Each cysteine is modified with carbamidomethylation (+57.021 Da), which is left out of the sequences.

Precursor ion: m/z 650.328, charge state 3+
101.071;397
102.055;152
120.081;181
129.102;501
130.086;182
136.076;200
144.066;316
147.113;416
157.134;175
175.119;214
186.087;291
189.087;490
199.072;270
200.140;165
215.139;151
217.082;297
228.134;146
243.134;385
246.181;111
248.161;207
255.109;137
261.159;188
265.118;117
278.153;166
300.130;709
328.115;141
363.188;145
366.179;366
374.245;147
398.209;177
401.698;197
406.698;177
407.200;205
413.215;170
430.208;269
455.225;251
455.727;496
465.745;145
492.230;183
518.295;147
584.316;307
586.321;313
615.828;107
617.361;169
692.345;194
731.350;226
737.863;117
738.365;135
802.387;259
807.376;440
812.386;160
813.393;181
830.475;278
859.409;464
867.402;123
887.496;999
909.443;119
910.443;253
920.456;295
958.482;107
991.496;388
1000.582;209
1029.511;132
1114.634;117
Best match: VRGDVGM[Oxidation]AGVAIDTVEDTK
Reliability: 0.99
Molecular formula: C80H137N23O31S | Theoretical neutral mass: 1947.9572 Da | Explained intensity: 36% | Backbone bonds with an ion: 12 of 18 | Measured neutral mass: 1947.962 Da | Residues whose order the peaks leave open: V1-G6, T14-V15
Marked peaks: 102.055 -> imm E, 120.081 -> b2-NH3^2, 129.102 -> y1-H2O, 130.086 -> y1-NH3, 147.113 -> y1, 228.134 -> internal-AGV, 248.161 -> y2, 363.188 -> y3, 366.179 -> b7^2, 401.698 -> b8^2, 430.208 -> b9^2, 492.230 -> y4, 584.316 -> b6, 692.345 -> y6, 731.350 -> b7, 802.387 -> b8, 807.376 -> y7, 859.409 -> b9, 920.456 -> y8, 958.482 -> b10, 991.496 -> y9, 1029.511 -> b11

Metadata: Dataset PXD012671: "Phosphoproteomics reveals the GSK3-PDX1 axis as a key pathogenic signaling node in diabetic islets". Species listed for the study: Homo sapiens and Mus musculus. Experimental condition: material: pancreatic islets. Enzyme: trypsin. The measurements used Q Exactive as the mass spectrometer and HCD for fragmentation.